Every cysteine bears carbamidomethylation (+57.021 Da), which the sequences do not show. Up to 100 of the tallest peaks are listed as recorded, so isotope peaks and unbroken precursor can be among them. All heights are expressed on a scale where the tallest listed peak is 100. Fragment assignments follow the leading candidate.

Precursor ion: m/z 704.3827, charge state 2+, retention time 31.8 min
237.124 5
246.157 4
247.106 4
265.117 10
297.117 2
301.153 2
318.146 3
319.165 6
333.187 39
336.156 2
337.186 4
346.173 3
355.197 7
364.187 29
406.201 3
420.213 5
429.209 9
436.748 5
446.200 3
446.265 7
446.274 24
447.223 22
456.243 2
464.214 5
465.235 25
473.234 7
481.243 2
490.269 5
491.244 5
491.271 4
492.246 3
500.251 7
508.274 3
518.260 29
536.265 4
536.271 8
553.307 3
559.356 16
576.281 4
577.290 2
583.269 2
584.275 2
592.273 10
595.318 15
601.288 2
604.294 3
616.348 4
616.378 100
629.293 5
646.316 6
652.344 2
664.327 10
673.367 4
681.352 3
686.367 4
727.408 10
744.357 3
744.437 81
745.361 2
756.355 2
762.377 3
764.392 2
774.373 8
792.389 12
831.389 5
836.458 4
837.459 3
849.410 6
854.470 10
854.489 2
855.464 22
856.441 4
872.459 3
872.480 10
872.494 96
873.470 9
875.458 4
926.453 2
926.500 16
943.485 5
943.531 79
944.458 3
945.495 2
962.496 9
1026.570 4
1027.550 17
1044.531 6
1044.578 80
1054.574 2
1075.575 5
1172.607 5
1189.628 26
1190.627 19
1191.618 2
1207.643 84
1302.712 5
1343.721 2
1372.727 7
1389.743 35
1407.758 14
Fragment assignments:
| m/z | ion |
|---|---|
| 246.157 | y2 |
| 333.187 | y3 |
| 446.274 | y4 |
| 559.356 | y5 |
| 616.378 | y6 |
| 744.437 | y7 |
| 872.494 | y8 |
| 436.748 | y8++ |
| 943.531 | y9 |
| 1044.578 | y10 |
| 1207.643 | y11 |
| 364.187 | b3 |
| 465.235 | b4 |
| 536.271 | b5 |
| 664.327 | b6 |
| 792.389 | b7 |
| 849.410 | b8 |
| 962.496 | b9 |
| 1075.575 | b10 |
| 727.408 | y7-NH3 |
| 854.489 | y8-H2O |
| 855.464 | y8-NH3 |
| 926.500 | y9-NH3 |
| 1026.570 | y10-H2O |
| 1027.550 | y10-NH3 |
| 1189.628 | y11-H2O |
| 595.318 | y11-H2O++ |
| 1302.712 | y12-H2O |
| 346.173 | b3-H2O |
| 447.223 | b4-H2O |
| 518.260 | b5-H2O |
| 646.316 | b6-H2O |
| 774.373 | b7-H2O |
| 508.274 | a5 |
| 764.392 | a7 |
| 1407.758 | p |
| 237.124 | int(YT-CO) |
| 247.106 | int(YT-H2O) |
| 265.117 | int(YT) |
| 301.153 | int(TAQ) |
| 318.146 | int(YTA-H2O) |
| 336.156 | int(YTA) |
| 429.209 | int(TAQQ) |
| 464.214 | int(YTAQ) |
| 1190.627 | y11-H2O M+1 |
First choice: SLYTAQQGLISAR
Conf.: 99%
PTMs: none; Monoisotopic mass: 1406.7518 Da; Error: -0.7 ppm; Intensity explained: 79%; Bonds covered: 10 of 12; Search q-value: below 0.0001; Protein: Outer membrane efflux protein (CCNA_00849, A0A0H3C7Y7); Location: 434-446

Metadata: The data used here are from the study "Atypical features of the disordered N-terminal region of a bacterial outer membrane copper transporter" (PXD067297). Taxonomy: Caulobacter vibrioides NA1000. Sample conditions: strain: NA1000; medium: PYE. Digest: trypsin. Data were collected on timsTOF Pro.